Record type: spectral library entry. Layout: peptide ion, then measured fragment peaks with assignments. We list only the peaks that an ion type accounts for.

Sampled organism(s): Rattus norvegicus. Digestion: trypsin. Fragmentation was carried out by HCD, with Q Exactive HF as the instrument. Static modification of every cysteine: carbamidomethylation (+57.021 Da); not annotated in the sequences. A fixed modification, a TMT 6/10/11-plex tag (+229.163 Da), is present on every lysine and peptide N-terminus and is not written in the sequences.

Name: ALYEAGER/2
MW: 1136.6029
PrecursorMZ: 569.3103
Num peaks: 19
102.056 16 immonium E
112.087 14 immonium R-NH3
158.093 24 y_1-NH3
175.119 100 y_1
230.170 93 tag ion
273.212 14 a_1
301.209 28 b_1
304.160 8 y_2
344.158 12 y_3-NH3
414.291 28 b_2
415.193 9 y_4-NH3
432.221 47 y_4
577.356 21 b_3
706.399 50 b_4
724.327 14 y_6
777.437 16 b_5
834.462 22 b_6
837.415 20 y_7
963.496 27 b_7
Estimated probability: 0.99